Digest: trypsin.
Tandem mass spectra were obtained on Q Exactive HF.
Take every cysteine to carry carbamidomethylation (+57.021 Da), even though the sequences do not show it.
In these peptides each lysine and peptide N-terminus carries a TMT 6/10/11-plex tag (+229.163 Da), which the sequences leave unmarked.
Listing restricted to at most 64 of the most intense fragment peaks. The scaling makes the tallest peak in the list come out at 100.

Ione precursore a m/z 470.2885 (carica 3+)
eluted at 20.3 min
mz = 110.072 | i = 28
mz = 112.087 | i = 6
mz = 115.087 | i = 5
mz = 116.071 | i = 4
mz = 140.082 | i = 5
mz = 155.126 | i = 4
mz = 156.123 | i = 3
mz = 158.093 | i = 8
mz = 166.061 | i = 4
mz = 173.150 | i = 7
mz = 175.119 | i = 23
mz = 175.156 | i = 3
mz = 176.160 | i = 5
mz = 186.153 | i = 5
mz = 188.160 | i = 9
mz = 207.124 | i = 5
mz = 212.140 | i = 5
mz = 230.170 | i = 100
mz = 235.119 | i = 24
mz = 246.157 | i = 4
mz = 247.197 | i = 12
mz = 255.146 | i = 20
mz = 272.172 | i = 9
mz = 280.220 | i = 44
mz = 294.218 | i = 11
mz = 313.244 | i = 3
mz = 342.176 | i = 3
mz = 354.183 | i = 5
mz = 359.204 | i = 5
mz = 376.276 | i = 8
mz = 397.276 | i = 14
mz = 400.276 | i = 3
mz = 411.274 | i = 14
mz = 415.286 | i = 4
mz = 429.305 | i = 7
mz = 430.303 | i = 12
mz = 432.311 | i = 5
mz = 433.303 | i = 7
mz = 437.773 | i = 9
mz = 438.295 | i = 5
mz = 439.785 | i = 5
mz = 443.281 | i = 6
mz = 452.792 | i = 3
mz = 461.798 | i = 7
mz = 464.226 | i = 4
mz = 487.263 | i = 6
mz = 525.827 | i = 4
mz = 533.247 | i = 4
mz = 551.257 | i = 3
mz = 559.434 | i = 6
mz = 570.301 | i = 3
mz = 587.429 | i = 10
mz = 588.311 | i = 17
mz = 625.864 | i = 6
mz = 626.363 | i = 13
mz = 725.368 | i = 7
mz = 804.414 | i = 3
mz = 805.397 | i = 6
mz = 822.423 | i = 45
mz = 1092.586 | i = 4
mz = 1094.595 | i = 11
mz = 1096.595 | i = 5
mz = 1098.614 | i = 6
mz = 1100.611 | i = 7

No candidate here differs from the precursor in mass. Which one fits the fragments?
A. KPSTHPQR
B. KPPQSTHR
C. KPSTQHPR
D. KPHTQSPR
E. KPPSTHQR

D, peptide KPHTQSPR.

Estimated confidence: 0.99
Ion assignments:
110.07: Imm-H
112.09: Imm-R-17
158.09: y1-17
175.12: y1
230.17: cleaved tag
255.15: y2-17
272.17: y2
294.22: b1^2
342.18: y3-17
354.18: y6-18^2
359.20: y3
411.27: b3^2
452.79: b4-18^2
461.80: b4^2
464.23: internal PHTQ
487.26: y4
525.83: b5^2
551.26: internal PHTQS
559.43: a1
570.30: y5-18
587.43: b1
588.31: y5
725.37: y6
804.41: y7-18
805.40: y7-17
822.42: y7